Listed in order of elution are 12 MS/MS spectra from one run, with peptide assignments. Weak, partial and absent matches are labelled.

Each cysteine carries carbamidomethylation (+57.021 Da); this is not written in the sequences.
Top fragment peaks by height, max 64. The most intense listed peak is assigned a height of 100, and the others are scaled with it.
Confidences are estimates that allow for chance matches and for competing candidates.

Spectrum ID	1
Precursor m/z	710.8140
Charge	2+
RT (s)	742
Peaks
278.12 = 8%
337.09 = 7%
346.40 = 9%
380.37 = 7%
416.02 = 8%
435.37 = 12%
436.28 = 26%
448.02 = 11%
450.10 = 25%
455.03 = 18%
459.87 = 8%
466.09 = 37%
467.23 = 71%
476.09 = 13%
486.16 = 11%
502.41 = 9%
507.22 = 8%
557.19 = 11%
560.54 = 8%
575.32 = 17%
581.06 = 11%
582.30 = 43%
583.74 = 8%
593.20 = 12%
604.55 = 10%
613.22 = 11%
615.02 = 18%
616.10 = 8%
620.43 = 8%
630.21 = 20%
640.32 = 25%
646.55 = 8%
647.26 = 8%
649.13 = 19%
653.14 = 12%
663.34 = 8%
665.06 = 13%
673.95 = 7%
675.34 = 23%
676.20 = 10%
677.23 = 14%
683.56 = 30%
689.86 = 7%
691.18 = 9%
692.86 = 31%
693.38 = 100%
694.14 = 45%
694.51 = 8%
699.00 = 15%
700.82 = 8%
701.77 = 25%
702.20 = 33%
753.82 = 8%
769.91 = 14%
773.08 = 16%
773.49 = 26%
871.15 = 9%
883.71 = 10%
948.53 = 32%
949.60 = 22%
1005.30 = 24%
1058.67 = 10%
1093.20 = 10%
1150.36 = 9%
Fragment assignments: y4 450.10 | y6 +QA 649.13 | y9 +PSD 948.53 | y10 +G 1005.30 | y12^2 +GS 575.32 | y14^2 +AE 675.34 | b5 416.02 | b6-18 455.03 | precursor-18^2 701.77 | y9 M+1 949.60
Matches: {"AAEGSGPSDQASTSR": 0.99}
Calculated monoisotopic mass: 1419.6226 Da | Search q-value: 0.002 | Precursor neutral mass: 1419.613 Da | Order taken from the database: A2-E3, G4-S5, P7-D9, Q10-A11, S12-R15

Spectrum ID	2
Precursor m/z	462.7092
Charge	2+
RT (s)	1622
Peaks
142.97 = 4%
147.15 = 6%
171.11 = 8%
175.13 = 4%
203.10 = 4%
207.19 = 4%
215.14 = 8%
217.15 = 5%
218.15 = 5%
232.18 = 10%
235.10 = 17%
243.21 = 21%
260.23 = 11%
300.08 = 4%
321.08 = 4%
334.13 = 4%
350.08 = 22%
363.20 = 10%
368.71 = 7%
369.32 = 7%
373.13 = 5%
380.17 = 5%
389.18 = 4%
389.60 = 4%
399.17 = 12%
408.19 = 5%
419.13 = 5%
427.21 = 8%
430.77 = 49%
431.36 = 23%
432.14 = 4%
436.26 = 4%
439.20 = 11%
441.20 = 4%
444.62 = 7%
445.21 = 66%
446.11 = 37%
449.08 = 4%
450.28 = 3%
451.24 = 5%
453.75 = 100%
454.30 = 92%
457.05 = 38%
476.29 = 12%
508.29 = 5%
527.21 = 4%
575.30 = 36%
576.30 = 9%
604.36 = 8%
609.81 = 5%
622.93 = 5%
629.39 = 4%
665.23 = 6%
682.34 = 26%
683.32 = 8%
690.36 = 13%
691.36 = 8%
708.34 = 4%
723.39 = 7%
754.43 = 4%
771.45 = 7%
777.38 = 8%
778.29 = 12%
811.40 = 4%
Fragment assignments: y1 +K 147.15 | y2 +I 260.23 | y5 +PSM 575.30 | y6 +D 690.36 | y7 +S 777.38 | y7^2 389.18 | b2 +M(ox)S 235.10 | b3 +D 350.08 | b6 +PSM 665.23 | b7 +I 778.29 | y2-17 243.21 | b2-18 217.15 | a4 419.13 | precursor-18^2 453.75 | y5 M+1 576.30 | y6 M+1 691.36
Matches: {"M(ox)SDPSMIK": 0.95}
Calculated monoisotopic mass: 923.4092 Da | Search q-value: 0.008 | Precursor neutral mass: 923.404 Da | Order taken from the database: P4-M6

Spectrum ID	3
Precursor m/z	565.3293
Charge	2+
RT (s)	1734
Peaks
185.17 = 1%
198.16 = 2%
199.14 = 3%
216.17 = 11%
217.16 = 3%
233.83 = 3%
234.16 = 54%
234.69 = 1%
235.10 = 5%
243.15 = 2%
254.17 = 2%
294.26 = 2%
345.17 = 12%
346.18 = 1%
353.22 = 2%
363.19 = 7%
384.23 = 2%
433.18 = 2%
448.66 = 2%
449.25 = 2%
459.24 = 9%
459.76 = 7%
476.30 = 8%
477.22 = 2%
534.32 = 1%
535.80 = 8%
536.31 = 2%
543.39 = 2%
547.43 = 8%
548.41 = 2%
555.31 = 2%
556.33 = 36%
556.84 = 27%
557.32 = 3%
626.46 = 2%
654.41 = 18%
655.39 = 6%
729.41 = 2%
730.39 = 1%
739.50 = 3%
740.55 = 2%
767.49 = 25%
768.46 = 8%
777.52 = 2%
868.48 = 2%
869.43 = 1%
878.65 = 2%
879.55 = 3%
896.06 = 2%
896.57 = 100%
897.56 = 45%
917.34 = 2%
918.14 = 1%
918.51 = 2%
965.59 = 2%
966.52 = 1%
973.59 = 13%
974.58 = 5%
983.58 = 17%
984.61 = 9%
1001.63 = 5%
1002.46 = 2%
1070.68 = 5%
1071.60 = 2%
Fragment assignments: y2 +SK 234.16 | y3 +E 363.19 | y4 +L 476.30 | y9 973.59 | b2 +RP 254.17 | b3 +V 353.22 | b5 +TT 555.31 | b6 +V 654.41 | b7 +L 767.49 | b8 +E 896.57 | b9 +S 983.58 | y2-18 216.17 | y3-18 345.17 | y4-17 459.24 | b8-17 879.55 | a6 626.46 | a7 739.50 | a8 868.48 | precursor-18^2 556.33 | y4 M+1 477.22 | b6 M+1 655.39 | b7 M+1 768.46 | b8 M+1 897.56 | y9 M+1 974.58 | b9 M+1 984.61
Matches: {"RPVTTVLESK": 0.99}
Calculated monoisotopic mass: 1128.6503 Da | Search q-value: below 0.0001 | Precursor neutral mass: 1128.644 Da | Order taken from the database: none

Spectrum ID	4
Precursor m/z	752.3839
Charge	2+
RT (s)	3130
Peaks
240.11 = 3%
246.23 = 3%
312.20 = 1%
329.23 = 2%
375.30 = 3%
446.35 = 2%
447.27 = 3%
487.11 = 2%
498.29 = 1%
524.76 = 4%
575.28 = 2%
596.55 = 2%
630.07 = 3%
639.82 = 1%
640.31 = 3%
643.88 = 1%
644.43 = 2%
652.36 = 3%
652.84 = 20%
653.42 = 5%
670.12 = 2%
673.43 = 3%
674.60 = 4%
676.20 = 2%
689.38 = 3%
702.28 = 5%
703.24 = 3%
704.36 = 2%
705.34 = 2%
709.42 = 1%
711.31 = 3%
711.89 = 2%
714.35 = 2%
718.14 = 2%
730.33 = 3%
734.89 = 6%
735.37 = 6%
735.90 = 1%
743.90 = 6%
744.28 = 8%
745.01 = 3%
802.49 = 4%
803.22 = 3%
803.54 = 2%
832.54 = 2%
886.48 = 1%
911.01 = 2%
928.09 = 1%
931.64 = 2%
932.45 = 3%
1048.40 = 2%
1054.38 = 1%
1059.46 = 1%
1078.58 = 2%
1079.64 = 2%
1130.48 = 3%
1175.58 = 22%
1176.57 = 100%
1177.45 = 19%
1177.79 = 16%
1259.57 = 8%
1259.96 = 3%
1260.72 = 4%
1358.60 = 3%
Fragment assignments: y2 +VK 246.23 | y3 +E 375.30 | y4 +A 446.35 | y6 +QV 673.43 | y7 +E 802.49 | y10 +PFE 1175.58 | y11^2 +K 652.84 | b3 +AEK 329.23 | b6 +PFE 702.28 | b6 M+1 703.24
Matches: {"AEKPFEEQVAEVK": 0.90}
Calculated monoisotopic mass: 1502.7617 Da | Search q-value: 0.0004 | Precursor neutral mass: 1502.753 Da | Order taken from the database: A1-E2, P4-E6, Q8-V9, V12-K13

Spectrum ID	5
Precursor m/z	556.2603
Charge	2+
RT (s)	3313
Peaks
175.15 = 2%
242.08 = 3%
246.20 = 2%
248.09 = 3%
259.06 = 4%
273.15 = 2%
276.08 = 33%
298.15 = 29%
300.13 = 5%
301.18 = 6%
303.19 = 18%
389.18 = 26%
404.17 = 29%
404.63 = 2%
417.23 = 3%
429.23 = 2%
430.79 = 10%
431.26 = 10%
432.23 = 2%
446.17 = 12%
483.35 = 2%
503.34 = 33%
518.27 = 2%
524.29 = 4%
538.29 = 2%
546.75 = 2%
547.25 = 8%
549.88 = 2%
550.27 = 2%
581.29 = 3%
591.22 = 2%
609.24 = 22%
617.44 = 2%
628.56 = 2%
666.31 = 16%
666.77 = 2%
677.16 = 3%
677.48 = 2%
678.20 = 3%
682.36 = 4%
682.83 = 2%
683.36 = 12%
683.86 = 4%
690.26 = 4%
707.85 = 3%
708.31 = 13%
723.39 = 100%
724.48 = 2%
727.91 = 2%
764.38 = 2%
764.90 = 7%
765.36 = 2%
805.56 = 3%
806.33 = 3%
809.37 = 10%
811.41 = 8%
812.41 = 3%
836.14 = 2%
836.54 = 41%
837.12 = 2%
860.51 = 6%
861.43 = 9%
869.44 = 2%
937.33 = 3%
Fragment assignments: y1 +R 175.15 | y2 +A 246.20 | y3 +G 303.19 | y4 +T 404.17 | y5 +V 503.34 | y6 +Y 666.31 | y7 +G 723.39 | y8 +I 836.54 | b2 +DC 276.08 | b3 +I 389.18 | b4 +G 446.17 | b5 +Y 609.24 | b6 +V 708.31 | b7 +T 809.37 | b9 +GA 937.33 | b2-17 259.06 | b5-18 591.22 | b6-18 690.26 | a2 248.09 | a5 581.29 | precursor-18^2 547.25 | y7 M+1 724.48
Matches: {"DCIGYVTGAR": 0.99}
Calculated monoisotopic mass: 1110.5128 Da | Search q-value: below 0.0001 | Precursor neutral mass: 1110.506 Da | Order taken from the database: D1-C2

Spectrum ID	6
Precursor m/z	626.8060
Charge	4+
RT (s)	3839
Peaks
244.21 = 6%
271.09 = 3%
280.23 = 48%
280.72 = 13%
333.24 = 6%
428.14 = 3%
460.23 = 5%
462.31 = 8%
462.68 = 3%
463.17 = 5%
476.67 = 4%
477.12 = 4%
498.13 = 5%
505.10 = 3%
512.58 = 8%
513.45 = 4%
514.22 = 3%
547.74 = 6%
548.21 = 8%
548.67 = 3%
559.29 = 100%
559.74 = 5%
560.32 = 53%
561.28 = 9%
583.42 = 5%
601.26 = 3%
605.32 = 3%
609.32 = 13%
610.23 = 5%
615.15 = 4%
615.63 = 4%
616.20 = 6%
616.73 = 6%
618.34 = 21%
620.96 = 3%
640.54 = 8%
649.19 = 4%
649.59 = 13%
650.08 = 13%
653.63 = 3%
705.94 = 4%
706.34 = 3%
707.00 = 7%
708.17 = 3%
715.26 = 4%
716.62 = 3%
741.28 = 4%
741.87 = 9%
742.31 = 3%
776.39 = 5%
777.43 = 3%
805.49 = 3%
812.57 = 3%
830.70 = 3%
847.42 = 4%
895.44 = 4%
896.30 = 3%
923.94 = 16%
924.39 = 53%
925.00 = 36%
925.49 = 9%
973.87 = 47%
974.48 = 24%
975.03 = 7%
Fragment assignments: y3 +SAR 333.24 | y4 +E 462.31 | y5 +P 559.29 | y5^2 280.23 | y7 +GV 715.26 | y13^2 705.94 | y14^2 +A 741.87 | b17^2 895.44 | b18^2 +G 924.39 | b19^2 +V 973.87 | b19^3 649.59 | b5-18 498.13
Matches: {"AADEEAHEVAAGQKPWVGVPESAR": 0.90}
Calculated monoisotopic mass: 2503.2092 Da | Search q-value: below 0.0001 | Precursor neutral mass: 2503.195 Da | Order taken from the database: A1-A10, G12-V17, S22-R24

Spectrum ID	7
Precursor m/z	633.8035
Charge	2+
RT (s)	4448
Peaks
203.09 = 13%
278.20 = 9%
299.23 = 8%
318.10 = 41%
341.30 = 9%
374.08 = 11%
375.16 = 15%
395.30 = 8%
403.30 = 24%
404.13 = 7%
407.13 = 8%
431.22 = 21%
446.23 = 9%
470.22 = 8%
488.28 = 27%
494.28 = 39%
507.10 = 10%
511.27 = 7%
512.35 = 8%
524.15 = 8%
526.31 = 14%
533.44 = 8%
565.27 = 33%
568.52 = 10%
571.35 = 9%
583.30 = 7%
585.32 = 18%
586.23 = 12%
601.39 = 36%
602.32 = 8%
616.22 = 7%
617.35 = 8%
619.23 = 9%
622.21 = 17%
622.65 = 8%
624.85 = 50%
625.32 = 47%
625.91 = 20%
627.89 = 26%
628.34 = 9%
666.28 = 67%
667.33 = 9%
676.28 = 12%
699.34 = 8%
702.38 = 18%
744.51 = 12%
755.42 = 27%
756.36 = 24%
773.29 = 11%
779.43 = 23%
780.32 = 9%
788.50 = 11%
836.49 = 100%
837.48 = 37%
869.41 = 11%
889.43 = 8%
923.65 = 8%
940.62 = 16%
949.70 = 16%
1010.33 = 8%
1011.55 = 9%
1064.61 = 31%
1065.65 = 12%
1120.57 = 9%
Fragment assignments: y2 +MK 278.20 | y3 +E 407.13 | y4 +S 494.28 | y5 +A 565.27 | y6 +T 666.28 | y7 +L 779.43 | y8 +G 836.49 | y10 +DL 1064.61 | y11^2 +A 568.52 | b2 +MA 203.09 | b3 +D 318.10 | b4 +L 431.22 | b5 +G 488.28 | b6 +L 601.39 | b7 +T 702.38 | b8 +A 773.29 | b11 +SEM 1120.57 | b5-18 470.22 | b6-18 583.30 | b8-18 755.42 | a4 403.30 | precursor-18^2 624.85 | b6 M+1 602.32 | y6 M+1 667.33 | y7 M+1 780.32 | y8 M+1 837.48 | y10 M+1 1065.65
Matches: {"MADLGLTASEMK": 0.99}
Calculated monoisotopic mass: 1265.5996 Da | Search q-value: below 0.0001 | Precursor neutral mass: 1265.592 Da | Order taken from the database: none

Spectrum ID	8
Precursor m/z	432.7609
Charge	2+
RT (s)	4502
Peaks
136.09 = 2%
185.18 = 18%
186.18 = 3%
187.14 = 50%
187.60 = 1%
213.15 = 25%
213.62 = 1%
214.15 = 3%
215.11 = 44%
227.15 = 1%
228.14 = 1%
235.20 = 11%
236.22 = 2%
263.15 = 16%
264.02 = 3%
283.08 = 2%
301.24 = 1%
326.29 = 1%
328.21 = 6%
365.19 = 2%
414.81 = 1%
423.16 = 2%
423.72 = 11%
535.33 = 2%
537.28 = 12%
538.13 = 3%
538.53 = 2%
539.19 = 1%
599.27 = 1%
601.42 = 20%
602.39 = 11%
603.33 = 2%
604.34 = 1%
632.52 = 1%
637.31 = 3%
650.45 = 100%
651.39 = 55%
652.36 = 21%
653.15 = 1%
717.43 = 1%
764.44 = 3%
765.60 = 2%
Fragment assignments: y5 537.28 | y6 +L 650.45 | b2 +TL 215.11 | b3 +L 328.21 | a2 187.14 | precursor-18^2 423.72 | y5 M+1 538.13 | y6 M+1 651.39
Matches: {"TLLTAAFK": 0.80, "none of these": 0.20}
Precursor neutral mass: 863.507 Da

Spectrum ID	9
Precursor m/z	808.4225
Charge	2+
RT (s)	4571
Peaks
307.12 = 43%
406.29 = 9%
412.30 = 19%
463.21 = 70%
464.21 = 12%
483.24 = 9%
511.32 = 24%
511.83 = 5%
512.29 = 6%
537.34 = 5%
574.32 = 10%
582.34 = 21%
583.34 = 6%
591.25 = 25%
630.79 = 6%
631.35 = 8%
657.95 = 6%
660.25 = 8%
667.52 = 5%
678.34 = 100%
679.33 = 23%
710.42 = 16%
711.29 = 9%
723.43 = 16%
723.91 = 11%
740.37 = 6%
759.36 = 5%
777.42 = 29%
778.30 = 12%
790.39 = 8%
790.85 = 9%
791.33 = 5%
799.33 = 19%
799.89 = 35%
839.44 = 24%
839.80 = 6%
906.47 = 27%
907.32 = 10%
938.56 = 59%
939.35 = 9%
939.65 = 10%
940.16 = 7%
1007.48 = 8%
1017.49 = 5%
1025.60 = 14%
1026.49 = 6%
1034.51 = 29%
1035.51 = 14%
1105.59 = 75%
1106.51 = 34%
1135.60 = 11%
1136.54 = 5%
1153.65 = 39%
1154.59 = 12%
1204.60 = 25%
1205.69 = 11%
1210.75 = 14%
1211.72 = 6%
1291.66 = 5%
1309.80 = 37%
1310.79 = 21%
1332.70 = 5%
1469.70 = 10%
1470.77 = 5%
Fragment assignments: y2 +CK 307.12 | y3 +V 406.29 | y4 +G 463.21 | y5 +Q 591.25 | y6 +S 678.34 | y7 +V 777.42 | y8 +E 906.47 | y9 +Q 1034.51 | y10 +A 1105.59 | y11 +V 1204.60 | y12 +Q 1332.70 | y13^2 +L 723.43 | b4 412.30 | b5 +V 511.32 | b6 +A 582.34 | b7 +Q 710.42 | b8 +E 839.44 | b9 +V 938.56 | b10 +S 1025.60 | b11 +Q 1153.65 | b12 +G 1210.75 | b13 +V 1309.80 | b14 +C 1469.70 | y5-17 574.32 | y6-18 660.25 | y7-18 759.36 | y9-17 1017.49 | y12-18^2 657.95 | b10-18 1007.48 | b11-18 1135.60 | b13-18 1291.66 | precursor-18^2 799.33 | y4 M+1 464.21 | b6 M+1 583.34 | y6 M+1 679.33 | b7 M+1 711.29 | y7 M+1 778.30 | y8 M+1 907.32 | b10 M+1 1026.49 | y9 M+1 1035.51 | y10 M+1 1106.51 | b11 M+1 1154.59 | y11 M+1 1205.69 | b12 M+1 1211.72 | b13 M+1 1310.79 | b14 M+1 1470.77
Matches: {"VALQVAQEVSQGVCK": 0.99}
Calculated monoisotopic mass: 1614.8399 Da | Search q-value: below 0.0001 | Precursor neutral mass: 1614.830 Da | Order taken from the database: V1-A2

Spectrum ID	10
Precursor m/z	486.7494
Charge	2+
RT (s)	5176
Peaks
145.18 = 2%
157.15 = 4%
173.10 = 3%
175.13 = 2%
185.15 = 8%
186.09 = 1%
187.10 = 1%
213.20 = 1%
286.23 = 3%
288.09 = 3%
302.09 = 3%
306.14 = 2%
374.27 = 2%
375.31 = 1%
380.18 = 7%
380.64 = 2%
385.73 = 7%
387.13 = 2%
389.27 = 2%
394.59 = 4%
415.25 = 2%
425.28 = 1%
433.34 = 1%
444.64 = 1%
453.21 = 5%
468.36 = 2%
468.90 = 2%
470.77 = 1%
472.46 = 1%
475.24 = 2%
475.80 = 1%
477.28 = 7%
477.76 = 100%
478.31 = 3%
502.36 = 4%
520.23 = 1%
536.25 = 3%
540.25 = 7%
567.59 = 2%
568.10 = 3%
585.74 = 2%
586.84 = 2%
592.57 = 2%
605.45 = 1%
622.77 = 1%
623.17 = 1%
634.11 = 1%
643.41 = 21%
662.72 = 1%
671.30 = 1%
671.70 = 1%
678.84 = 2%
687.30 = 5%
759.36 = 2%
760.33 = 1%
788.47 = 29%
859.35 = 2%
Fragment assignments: y2 +MR 306.14 | y3 +F 453.21 | y4 +S 540.25 | y5 +F 687.30 | y6 +T 788.47 | y6^2 394.59 | y7 +A 859.35 | b2 +IA 185.15 | b3 +T 286.23 | y2-18 288.09 | b4-18 415.25 | b5-18 502.36 | precursor-18^2 477.76
Matches: {"IATFSFMR": 0.99}
Calculated monoisotopic mass: 971.4899 Da | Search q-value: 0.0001 | Precursor neutral mass: 971.484 Da | Order taken from the database: M7-R8

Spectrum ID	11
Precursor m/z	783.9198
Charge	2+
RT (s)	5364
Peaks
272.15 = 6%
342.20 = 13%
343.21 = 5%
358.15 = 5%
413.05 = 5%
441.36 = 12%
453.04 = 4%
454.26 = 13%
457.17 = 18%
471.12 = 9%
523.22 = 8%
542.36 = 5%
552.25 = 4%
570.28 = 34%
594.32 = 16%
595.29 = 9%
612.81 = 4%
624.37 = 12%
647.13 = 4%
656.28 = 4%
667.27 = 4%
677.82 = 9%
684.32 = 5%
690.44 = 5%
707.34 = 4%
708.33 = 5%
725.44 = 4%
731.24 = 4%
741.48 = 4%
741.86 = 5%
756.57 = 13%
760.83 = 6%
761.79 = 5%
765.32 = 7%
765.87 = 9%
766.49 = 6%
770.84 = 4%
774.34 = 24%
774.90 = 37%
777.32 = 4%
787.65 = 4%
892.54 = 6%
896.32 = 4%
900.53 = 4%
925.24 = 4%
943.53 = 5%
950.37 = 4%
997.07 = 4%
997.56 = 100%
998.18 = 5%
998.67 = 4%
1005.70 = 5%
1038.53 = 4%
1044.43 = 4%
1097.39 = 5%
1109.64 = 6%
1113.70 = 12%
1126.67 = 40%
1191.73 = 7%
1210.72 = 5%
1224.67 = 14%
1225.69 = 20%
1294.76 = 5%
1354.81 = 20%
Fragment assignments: y4 454.26 | y6 +GI 624.37 | y8 +IY 900.53 | y9 +P 997.56 | y10 +E 1126.67 | y11 +V 1225.69 | y12 +E 1354.81 | y12^2 677.82 | b3 +IVE 342.20 | b4 +V 441.36 | b5 +E 570.28 | b6 +P 667.27 | b8 +IY 943.53 | b10 +GI 1113.70 | y10-17 1109.64 | b5-18 552.25 | a5 542.36 | precursor-18^2 774.90
Matches: {"IVEVEPIYGIGYSK": 0.99}
Calculated monoisotopic mass: 1565.8341 Da | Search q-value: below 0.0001 | Precursor neutral mass: 1565.825 Da | Order taken from the database: I1-V2, I7-Y8, G9-I10, G11-K14

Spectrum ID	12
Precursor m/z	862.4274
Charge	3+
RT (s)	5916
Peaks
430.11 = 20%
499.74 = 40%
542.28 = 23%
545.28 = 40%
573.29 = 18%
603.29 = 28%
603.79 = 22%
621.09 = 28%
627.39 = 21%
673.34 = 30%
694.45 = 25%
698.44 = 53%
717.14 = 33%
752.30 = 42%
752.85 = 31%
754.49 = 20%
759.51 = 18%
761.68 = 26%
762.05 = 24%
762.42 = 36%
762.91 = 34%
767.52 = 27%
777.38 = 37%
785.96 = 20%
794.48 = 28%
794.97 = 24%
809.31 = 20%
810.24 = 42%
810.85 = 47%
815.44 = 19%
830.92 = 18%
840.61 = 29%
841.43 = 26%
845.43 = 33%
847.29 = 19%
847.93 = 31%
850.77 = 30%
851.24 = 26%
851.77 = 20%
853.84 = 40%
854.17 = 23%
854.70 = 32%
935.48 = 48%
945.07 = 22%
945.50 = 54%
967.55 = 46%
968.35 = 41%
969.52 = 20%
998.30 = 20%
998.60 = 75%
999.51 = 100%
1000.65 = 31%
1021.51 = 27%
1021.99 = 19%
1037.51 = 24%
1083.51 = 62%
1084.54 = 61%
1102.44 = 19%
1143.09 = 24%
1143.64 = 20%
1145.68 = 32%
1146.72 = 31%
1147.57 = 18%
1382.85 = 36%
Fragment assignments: y4 430.11 | y6 +NE 673.34 | y9 +PEV 998.60 | y10 +M(ox) 1145.68 | y10^2 573.29 | y14^2 752.30 | y15^2 +D 810.24 | y19^2 1021.51 | b5 545.28 | b9 967.55 | b15^2 794.48 | y7-18 754.49
Matches: {"NQSNTPILVDGSDVM(ox)PEVNEVLAK": 0.90}
Calculated monoisotopic mass: 2584.2690 Da | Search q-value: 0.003 | Precursor neutral mass: 2584.260 Da | Order taken from the database: N1-T5, P6-V9, G11-V14, P16-V18, N19-E20, V21-K24

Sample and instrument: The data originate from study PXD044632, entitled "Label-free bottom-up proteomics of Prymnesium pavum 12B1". Organism(s): Prymnesium parvum. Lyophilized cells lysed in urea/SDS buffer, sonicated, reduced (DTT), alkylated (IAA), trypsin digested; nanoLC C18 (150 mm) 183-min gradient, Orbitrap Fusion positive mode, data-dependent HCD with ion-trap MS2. The sample: strain: 12B1; material: lyophilized cell pellet; extract: tryptic peptides (urea/SDS lysate). For digestion, trypsin was used. Acquired on Orbitrap Fusion with CID. Fragment masses are of low resolution, good to about 0.5 m/z.